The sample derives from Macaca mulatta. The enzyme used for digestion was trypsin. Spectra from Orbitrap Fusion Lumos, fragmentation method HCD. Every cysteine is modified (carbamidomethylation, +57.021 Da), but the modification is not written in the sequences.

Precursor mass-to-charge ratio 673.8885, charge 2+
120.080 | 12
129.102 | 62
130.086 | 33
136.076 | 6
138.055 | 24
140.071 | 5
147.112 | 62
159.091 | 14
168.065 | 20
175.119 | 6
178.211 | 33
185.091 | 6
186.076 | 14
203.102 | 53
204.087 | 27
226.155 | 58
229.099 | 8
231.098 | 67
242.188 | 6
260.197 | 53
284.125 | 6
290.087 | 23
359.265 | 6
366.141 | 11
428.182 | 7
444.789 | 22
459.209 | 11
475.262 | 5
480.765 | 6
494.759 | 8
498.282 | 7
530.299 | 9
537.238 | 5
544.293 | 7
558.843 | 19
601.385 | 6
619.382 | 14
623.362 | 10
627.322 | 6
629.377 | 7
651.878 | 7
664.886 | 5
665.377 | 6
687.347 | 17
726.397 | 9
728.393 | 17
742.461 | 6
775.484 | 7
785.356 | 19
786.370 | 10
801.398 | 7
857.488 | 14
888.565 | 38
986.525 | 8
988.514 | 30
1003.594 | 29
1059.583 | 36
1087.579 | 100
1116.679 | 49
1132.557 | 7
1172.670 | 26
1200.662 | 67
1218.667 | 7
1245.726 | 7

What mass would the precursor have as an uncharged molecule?
The neutral mass is 1345.762 Da, from (m/z − 1.00728) × 2.

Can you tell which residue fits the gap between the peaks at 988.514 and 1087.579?
A gap of 99.065 fits valine (V), residue mass 99.068.

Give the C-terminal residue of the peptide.
K, that is, lysine.

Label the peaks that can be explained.
- y1, 147.112
- y2, 260.197
- y3, 359.265
- y5, 619.382
- y6, 775.484
- y7, 888.565
- y7^2+, 444.789
- y8, 1003.594
- y9, 1116.679
- y9^2+, 558.843
- y10, 1245.726
- y10^2+, 623.362
- b2, 231.098
- b4, 459.209
- b6, 728.393
- b8, 988.514
- b8^2+, 494.759
- b9, 1087.579
- b9^2+, 544.293
- b10, 1200.662
- y1-H2O, 129.102
- y1-NH3, 130.086
- y2-H2O, 242.188
- a2, 203.102
- a9, 1059.583
- a10, 1172.670
- prec-H2O^2+, 664.886
- prec-NH3^2+, 665.377
- Imm-Y, 136.076

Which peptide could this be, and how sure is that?
TELDLRPYVLK (confidence 99%)

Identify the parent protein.
Intercellular adhesion molecule 1 (ICAM1, Q5NKV6), residues 188 to 198 (shared; other genes: 1).

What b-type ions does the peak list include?
b2, b4, b6, b8, b9 and b10.

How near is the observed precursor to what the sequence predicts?
The deviation from the calculated m/z of 673.8876 is +1.4 ppm.

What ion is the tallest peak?
Identity of m/z 1087.579: b9 - the first 9 residues (TELDLRPYV), charge 1+.